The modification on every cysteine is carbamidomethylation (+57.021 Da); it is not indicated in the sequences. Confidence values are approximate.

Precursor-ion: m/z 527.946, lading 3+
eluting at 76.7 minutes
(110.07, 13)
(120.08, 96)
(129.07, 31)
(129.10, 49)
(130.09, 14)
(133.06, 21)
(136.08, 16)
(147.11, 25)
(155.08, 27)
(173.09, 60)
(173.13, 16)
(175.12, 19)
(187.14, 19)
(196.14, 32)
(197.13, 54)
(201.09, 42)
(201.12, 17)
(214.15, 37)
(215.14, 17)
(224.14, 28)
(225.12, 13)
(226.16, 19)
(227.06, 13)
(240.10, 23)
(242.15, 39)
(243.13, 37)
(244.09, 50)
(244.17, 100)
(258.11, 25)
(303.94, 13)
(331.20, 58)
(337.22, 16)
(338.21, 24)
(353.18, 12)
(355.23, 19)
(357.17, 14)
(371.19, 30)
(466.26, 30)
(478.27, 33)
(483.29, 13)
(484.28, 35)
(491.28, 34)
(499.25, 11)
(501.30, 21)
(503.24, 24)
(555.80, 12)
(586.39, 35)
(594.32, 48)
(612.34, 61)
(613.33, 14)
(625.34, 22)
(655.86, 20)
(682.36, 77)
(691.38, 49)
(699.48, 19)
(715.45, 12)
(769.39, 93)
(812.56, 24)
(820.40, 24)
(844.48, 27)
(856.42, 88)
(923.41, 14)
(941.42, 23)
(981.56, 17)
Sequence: AEASLEHEEGKILR
Match probability: 0.99
Other contenders: none
Molecular formula: C67H112N20O24
Calculated monoisotopic mass: 1580.8158 Da
Peak labels: Imm-H (110.07), a2 (173.09), y1 (175.12), b2 (201.09), y8²⁺ (491.28), y9²⁺ (555.80), y5 (586.39), y10²⁺ (612.34), y11²⁺ (655.86), y12²⁺ (691.38), y6 (715.45), y7 (844.48)
Probably mixed in: QIIEQLSSGFFSPK (3+), giving y1 (147.11), b2 (242.15), y2 (244.17), y3 (331.20), b3 (355.23), y4 (478.27), b4 (484.28), y6 (682.36), y7 (769.39), y8 (856.42)

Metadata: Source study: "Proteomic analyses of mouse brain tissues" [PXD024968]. Organism: Mus musculus. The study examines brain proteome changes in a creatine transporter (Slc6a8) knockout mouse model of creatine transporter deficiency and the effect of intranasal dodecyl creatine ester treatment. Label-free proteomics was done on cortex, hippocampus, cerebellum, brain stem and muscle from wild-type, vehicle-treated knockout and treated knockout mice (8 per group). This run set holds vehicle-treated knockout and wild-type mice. Cleaved with trypsin. Instrument: Q Exactive HF; fragmentation: HCD.